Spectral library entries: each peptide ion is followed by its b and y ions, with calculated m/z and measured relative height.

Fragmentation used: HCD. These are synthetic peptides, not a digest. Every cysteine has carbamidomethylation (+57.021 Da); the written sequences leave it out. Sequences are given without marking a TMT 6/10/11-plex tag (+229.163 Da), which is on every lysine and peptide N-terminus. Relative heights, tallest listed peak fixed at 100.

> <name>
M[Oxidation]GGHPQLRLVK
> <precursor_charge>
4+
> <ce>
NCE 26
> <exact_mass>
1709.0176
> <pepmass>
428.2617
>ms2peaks
  314.657 (Intensität 19) [b(4)^2]
  361.580 (Intensität 73) [y(7)^3]
  376.276 (Intensität 5) [y(1)]
  407.266 (Intensität 2) [y(8)^3]
  429.310 (Intensität 8) [y(5)^2]
  475.344 (Intensität 2) [y(2)]
  491.249 (Intensität 8) [b(3)]
  493.340 (Intensität 14) [y(6)^2]
  541.866 (Intensität 100) [y(7)^2]
  588.428 (Intensität 2) [y(3)]
  628.307 (Intensität 16) [b(4)]

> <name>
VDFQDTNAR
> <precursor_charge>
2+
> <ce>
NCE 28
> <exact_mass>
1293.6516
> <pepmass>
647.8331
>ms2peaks
  175.119 (Intensität 19) [y(1)]
  246.156 (Intensität 3) [y(2)]
  329.239 (Intensität 22) [b(1)]
  360.199 (Intensität 4) [y(3)]
  444.266 (Intensität 56) [b(2)]
  461.247 (Intensität 100) [y(4)]
  576.274 (Intensität 4) [y(5)]
  591.334 (Intensität 7) [b(3)]
  704.332 (Intensität 4) [y(6)]
  719.393 (Intensität 9) [b(4)]
  834.419 (Intensität 66) [b(5)]
  851.401 (Intensität 31) [y(7)]
  935.467 (Intensität 5) [b(6)]
  966.428 (Intensität 14) [y(8)]
  1049.510 (Intensität 5) [b(7)]
  1120.547 (Intensität 5) [b(8)]

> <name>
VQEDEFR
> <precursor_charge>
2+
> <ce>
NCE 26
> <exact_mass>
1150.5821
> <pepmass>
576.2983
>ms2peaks
  175.119 (Intensität 25) [y(1)]
  322.187 (Intensität 57) [y(2)]
  329.239 (Intensität 22) [b(1)]
  451.230 (Intensität 87) [y(3)]
  457.297 (Intensität 14) [b(2)]
  566.257 (Intensität 17) [y(4)]
  586.340 (Intensität 17) [b(3)]
  701.367 (Intensität 100) [b(4)]
  823.358 (Intensität 21) [y(6)]
  830.409 (Intensität 75) [b(5)]
  977.478 (Intensität 28) [b(6)]

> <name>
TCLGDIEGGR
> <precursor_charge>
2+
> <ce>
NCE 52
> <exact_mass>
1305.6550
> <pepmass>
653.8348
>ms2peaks
  175.119 (Intensität 100) [y(1)]
  232.140 (Intensität 14) [y(2)]
  266.148 (Intensität 3) [y(5)^2]
  289.162 (Intensität 97) [y(3)]
  331.218 (Intensität 50) [b(1)]
  418.204 (Intensität 11) [y(4)]
  491.249 (Intensität 53) [b(2)]
  531.289 (Intensität 39) [y(5)]
  604.333 (Intensität 8) [b(3)]
  661.354 (Intensität 11) [b(4)]
  703.337 (Intensität 3) [y(7)]
  776.381 (Intensität 42) [b(5)]
  816.421 (Intensität 2) [y(8)]

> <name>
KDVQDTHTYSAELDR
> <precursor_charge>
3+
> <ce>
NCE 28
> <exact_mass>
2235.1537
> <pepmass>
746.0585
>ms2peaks
  175.119 (Intensität 72) [y(1)]
  290.146 (Intensität 3) [y(2)]
  351.731 (Intensität 57) [b(2)^2]
  401.265 (Intensität 10) [b(3)^2]
  403.230 (Intensität 19) [y(3)]
  465.295 (Intensität 14) [b(4)^2]
  522.808 (Intensität 100) [b(5)^2]
  532.273 (Intensität 5) [y(4)]
  546.259 (Intensität 5) [y(9)^2]
  573.332 (Intensität 22) [b(6)^2]
  587.428 (Intensität 5) [b(1)]
  596.783 (Intensität 6) [y(10)^2]
  603.310 (Intensität 8) [y(5)]
  641.861 (Intensität 19) [b(7)^2]
  690.342 (Intensität 24) [y(6)]
  692.385 (Intensität 9) [b(8)^2]
  702.455 (Intensität 18) [b(2)]
  767.860 (Intensität 3) [y(13)^2]
  773.917 (Intensität 4) [b(9)^2]
  801.523 (Intensität 4) [b(3)]
  817.433 (Intensität 7) [b(10)^2]
  853.405 (Intensität 38) [y(7)]
  917.473 (Intensität 9) [b(12)^2]
  929.582 (Intensität 4) [b(4)]
  954.453 (Intensität 55) [y(8)]
  1031.528 (Intensität 17) [b(14)^2]
  1044.609 (Intensität 32) [b(5)]
  1091.512 (Intensität 17) [y(9)]
  1192.559 (Intensität 24) [y(10)]
  1307.586 (Intensität 10) [y(11)]
  1435.645 (Intensität 5) [y(12)]
  1534.713 (Intensität 6) [y(13)]

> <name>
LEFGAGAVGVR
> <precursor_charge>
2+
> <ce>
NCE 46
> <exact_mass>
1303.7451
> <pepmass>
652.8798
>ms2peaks
  175.119 (Intensität 100) [y(1)]
  274.187 (Intensität 7) [y(2)]
  331.209 (Intensität 14) [y(3)]
  343.254 (Intensität 47) [b(1)]
  430.277 (Intensität 8) [y(4)]
  472.297 (Intensität 65) [b(2)]
  501.314 (Intensität 6) [y(5)]
  558.336 (Intensität 10) [y(6)]
  619.365 (Intensität 21) [b(3)]
  629.373 (Intensität 6) [y(7)]
  676.387 (Intensität 59) [b(4)]
  686.394 (Intensität 19) [y(8)]
  747.424 (Intensität 31) [b(5)]
  804.445 (Intensität 92) [b(6)]
  833.463 (Intensität 32) [y(9)]
  875.482 (Intensität 40) [b(7)]
  962.505 (Intensität 14) [y(10)]
  974.551 (Intensität 5) [b(8)]
  1031.572 (Intensität 5) [b(9)]

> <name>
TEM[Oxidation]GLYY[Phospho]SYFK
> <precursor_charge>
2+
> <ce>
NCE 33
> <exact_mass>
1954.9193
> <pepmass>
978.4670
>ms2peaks
  331.218 (Intensität 45) [b(1)]
  376.276 (Intensität 100) [y(1)]
  460.260 (Intensität 70) [b(2)]
  523.344 (Intensität 47) [y(2)]
  607.296 (Intensität 14) [b(3)]
  664.317 (Intensität 8) [b(4)]
  686.407 (Intensität 26) [y(3)]
  773.440 (Intensität 28) [y(4)]
  777.401 (Intensität 16) [b(5)]
  940.465 (Intensität 12) [b(6)]
  1016.469 (Intensität 20) [y(5)]
  1179.532 (Intensität 19) [y(6)]
  1183.494 (Intensität 4) [b(7)]
  1292.617 (Intensität 6) [y(7)]
  1349.638 (Intensität 16) [y(8)]
  1496.673 (Intensität 3) [y(9)]
  1580.658 (Intensität 4) [b(10)]

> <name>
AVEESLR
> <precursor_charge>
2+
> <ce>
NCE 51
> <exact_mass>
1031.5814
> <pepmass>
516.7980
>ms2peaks
  175.119 (Intensität 100) [y(1)]
  288.203 (Intensität 3) [y(2)]
  301.207 (Intensität 28) [b(1)]
  375.235 (Intensität 6) [y(3)]
  400.276 (Intensität 13) [b(2)]
  504.278 (Intensität 4) [y(4)]
  529.318 (Intensität 18) [b(3)]
  633.320 (Intensität 1) [y(5)]
  658.361 (Intensität 9) [b(4)]
  732.389 (Intensität 1) [y(6)]
  745.393 (Intensität 2) [b(5)]

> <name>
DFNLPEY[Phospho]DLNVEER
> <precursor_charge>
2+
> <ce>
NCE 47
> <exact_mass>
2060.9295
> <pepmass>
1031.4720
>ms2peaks
  175.119 (Intensität 53) [y(1)]
  304.162 (Intensität 36) [y(2)]
  345.197 (Intensität 100) [b(1)]
  433.204 (Intensität 6) [y(3)]
  492.266 (Intensität 37) [b(2)]
  532.273 (Intensität 6) [y(4)]
  606.308 (Intensität 74) [b(3)]
  646.315 (Intensität 5) [y(5)]
  719.393 (Intensität 20) [b(4)]
  759.400 (Intensität 24) [y(6)]
  945.488 (Intensität 3) [b(6)]
  1343.552 (Intensität 1) [y(10)]

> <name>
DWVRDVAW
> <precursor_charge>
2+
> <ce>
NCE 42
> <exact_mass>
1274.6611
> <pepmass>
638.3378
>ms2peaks
  205.097 (Intensität 45) [y(1)]
  276.134 (Intensität 12) [y(2)]
  345.197 (Intensität 83) [b(1)]
  393.727 (Intensität 20) [b(4)^2]
  451.240 (Intensität 100) [b(5)^2]
  500.774 (Intensität 11) [b(6)^2]
  531.276 (Intensität 86) [b(2)]
  536.293 (Intensität 6) [b(7)^2]
  630.345 (Intensität 67) [b(3)]
  646.331 (Intensität 16) [y(5)]
  745.399 (Intensität 58) [y(6)]
  901.473 (Intensität 9) [b(5)]
  931.478 (Intensität 100) [y(7)]

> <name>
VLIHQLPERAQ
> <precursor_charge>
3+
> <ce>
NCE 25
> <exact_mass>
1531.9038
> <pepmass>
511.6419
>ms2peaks
  300.659 (Intensität 5) [y(5)^2]
  346.736 (Intensität 30) [b(4)^2]
  357.201 (Intensität 1) [y(6)^2]
  374.215 (Intensität 2) [y(3)]
  410.766 (Intensität 100) [b(5)^2]
  421.230 (Intensität 5) [y(7)^2]
  442.323 (Intensität 5) [b(2)]
  467.308 (Intensität 57) [b(6)^2]
  489.759 (Intensität 9) [y(8)^2]
  503.257 (Intensität 1) [y(4)]
  555.407 (Intensität 27) [b(3)]
  600.310 (Intensität 81) [y(5)]
  692.466 (Intensität 18) [b(4)]
  713.394 (Intensität 30) [y(6)]
  841.453 (Intensität 18) [y(7)]

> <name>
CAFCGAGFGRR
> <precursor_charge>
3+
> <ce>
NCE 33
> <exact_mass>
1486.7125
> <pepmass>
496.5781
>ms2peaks
  175.119 (Intensität 79) [y(1)]
  268.159 (Intensität 13) [y(4)^2]
  296.669 (Intensität 18) [y(5)^2]
  360.699 (Intensität 20) [y(7)^2]
  390.201 (Intensität 33) [b(1)]
  440.714 (Intensität 15) [y(8)^2]
  461.238 (Intensität 100) [b(2)]
  514.248 (Intensität 14) [y(9)^2]
  549.767 (Intensität 27) [y(10)^2]
  592.331 (Intensität 36) [y(5)]
  608.306 (Intensität 81) [b(3)]
  657.308 (Intensität 32) [b(10)^2]
  720.390 (Intensität 18) [y(7)]
  825.359 (Intensität 34) [b(5)]
  896.396 (Intensität 13) [b(6)]
  953.417 (Intensität 15) [b(7)]

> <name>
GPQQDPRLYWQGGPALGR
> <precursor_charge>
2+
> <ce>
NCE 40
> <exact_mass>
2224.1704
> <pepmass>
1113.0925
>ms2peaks
  175.119 (Intensität 22) [y(1)]
  232.140 (Intensität 7) [y(2)]
  287.192 (Intensität 19) [b(1)]
  345.224 (Intensität 4) [y(3)]
  384.244 (Intensität 3) [b(2)]
  512.303 (Intensität 11) [b(3)]
  570.336 (Intensität 5) [y(6)]
  627.357 (Intensität 13) [y(7)]
  640.362 (Intensität 16) [b(4)]
  687.375 (Intensität 3) [y(12)^2]
  735.888 (Intensität 89) [b(10)^2]
  755.389 (Intensität 100) [b(5)]
  828.428 (Intensität 1) [b(12)^2]
  856.939 (Intensität 1) [b(13)^2]
  857.445 (Intensität 2) [y(15)^2]
  940.984 (Intensität 1) [b(15)^2]
  941.495 (Intensität 12) [y(9)]
  1104.558 (Intensität 14) [y(10)]
  1217.643 (Intensität 9) [y(11)]
  1470.796 (Intensität 4) [y(13)]

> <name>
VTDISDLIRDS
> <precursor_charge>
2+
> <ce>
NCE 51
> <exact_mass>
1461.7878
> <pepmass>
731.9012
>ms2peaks
  106.050 (Intensität 1) [y(1)]
  302.177 (Intensität 2) [y(5)^2]
  329.239 (Intensität 27) [b(1)]
  377.178 (Intensität 6) [y(3)]
  430.286 (Intensität 10) [b(2)]
  490.262 (Intensität 4) [y(4)]
  545.313 (Intensität 100) [b(3)]
  603.346 (Intensität 19) [y(5)]
  658.397 (Intensität 15) [b(4)]
  718.373 (Intensität 3) [y(6)]
  745.429 (Intensität 7) [b(5)]
  860.456 (Intensität 48) [b(6)]
  918.489 (Intensität 6) [y(8)]
  973.540 (Intensität 2) [b(7)]